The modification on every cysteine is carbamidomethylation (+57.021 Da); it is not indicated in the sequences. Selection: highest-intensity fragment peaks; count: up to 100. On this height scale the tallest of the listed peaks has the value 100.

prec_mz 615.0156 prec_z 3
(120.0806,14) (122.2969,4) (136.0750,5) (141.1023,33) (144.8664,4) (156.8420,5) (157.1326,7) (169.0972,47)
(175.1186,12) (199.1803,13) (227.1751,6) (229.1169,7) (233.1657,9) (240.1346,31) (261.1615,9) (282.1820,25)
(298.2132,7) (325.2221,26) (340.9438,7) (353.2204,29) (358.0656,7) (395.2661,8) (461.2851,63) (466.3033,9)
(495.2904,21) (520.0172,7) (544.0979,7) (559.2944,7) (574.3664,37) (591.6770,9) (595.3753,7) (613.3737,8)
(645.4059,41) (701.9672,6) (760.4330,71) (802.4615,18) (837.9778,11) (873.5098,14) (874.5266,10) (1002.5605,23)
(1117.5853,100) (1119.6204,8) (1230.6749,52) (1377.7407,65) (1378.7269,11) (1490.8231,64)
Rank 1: APAIIFIDELDAIGTKR
Assignment confidence: 0.99
PTMs: none | Elemental formula: C84H139N21O25 | Monoisotopic mass: 1842.0251 Da | Precursor mass error: -0.1 ppm | Intensity explained: 87% | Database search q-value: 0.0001 | Neutral mass: 1842.025 Da
Labelled peaks: 120.0806 -> Imm-F, 141.1023 -> a2, 169.0972 -> b2, 175.1186 -> y1, 199.1803 -> int. II-CO, 227.1751 -> int. II, 229.1169 -> int. ID, 233.1657 -> int. IF-CO, 240.1346 -> b3, 261.1615 -> int. IF, 282.1820 -> int. PAI, 298.2132 -> int. AII, 325.2221 -> a4, 353.2204 -> b4, 395.2661 -> int. PAII, 461.2851 -> y4, 466.3033 -> b5, 559.2944 -> y10(2+), 574.3664 -> y5, 613.3737 -> b6, 645.4059 -> y6, 760.4330 -> y7, 802.4615 -> y14(2+), 837.9778 -> y15(2+), 873.5098 -> y8, 1002.5605 -> y9, 1117.5853 -> y10, 1230.6749 -> y11, 1377.7407 -> y12, 1490.8231 -> y13

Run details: Species listed for the study: Spodoptera frugiperda and Trichoplusia ni. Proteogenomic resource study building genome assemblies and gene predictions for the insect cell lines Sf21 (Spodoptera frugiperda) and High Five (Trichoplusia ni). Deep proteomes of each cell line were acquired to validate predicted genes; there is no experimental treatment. Conditions of this sample: strain: High Five; material: cells; extract: tryptic peptides, high pH reversed-phase prefractionated; method: MaxQuant Andromeda peak list, HCD FTMS. Proteolysis: trypsin. Where isotope peaks gave a fragment's charge, it was converted to its singly charged m/z.